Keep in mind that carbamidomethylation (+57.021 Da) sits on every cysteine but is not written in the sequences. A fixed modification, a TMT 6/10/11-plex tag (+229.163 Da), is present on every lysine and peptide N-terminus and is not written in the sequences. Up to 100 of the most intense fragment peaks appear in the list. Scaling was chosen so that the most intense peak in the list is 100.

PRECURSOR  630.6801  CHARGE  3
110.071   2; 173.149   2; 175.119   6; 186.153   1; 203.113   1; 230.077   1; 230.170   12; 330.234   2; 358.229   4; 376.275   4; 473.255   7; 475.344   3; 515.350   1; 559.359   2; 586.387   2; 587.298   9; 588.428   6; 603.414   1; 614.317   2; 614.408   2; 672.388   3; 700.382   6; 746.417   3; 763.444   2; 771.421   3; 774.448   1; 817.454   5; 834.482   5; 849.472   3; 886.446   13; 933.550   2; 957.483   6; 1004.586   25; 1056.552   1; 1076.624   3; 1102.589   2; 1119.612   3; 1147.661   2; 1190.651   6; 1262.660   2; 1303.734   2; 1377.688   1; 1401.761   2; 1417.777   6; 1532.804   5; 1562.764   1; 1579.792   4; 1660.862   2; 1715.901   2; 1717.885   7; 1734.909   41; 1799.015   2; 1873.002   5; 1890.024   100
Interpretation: QDNIADAVACAKR (confidence 99%)
PTMs: only the fixed ones
Molecular formula: C73[13C]8H138N22[15N]2O25S
Theoretical neutral mass: 1889.0195 Da
Mass error: -0.5 ppm
Intensity explained: 71%
Backbone bonds with an ion: 11 of 12
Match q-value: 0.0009
From protein: Lysozyme C (LYZ, P61626)
Measured neutral mass: 1889.018 Da
Peaks accounted for: 1890.024 -> precursor; 1004.586 -> y7; 886.446 -> b6; 230.170 -> intact tag; 587.298 -> b3; 473.255 -> b2; 175.119 -> y1; 957.483 -> b7; 1417.777 -> y11; 1190.651 -> y9; 700.382 -> b4; 834.482 -> y5; 1532.804 -> y12; 817.454 -> y5-NH3; 358.229 -> b1; 1119.612 -> y8; 771.421 -> b5; 746.417 -> y4-NH3; 672.388 -> a4; 933.550 -> y6; 586.387 -> y3-NH3; 1303.734 -> y10; 330.234 -> a1; 763.444 -> y4; 1715.901 -> b12; 1102.589 -> y8-NH3; 515.350 -> y2-NH3; 603.414 -> y3; 1056.552 -> b8

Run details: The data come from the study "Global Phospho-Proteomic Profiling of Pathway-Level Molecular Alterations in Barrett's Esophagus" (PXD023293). Source species: Homo sapiens. The sample: material: esophageal biopsy; multiplexed: Barrett's esophagus, paired adjacent normal and non-Barrett's control biopsies. Digestion protease: trypsin. The data come from Q Exactive HF-X. Multiply charged fragments may be listed at their singly charged m/z, since the data were charge-deconvoluted.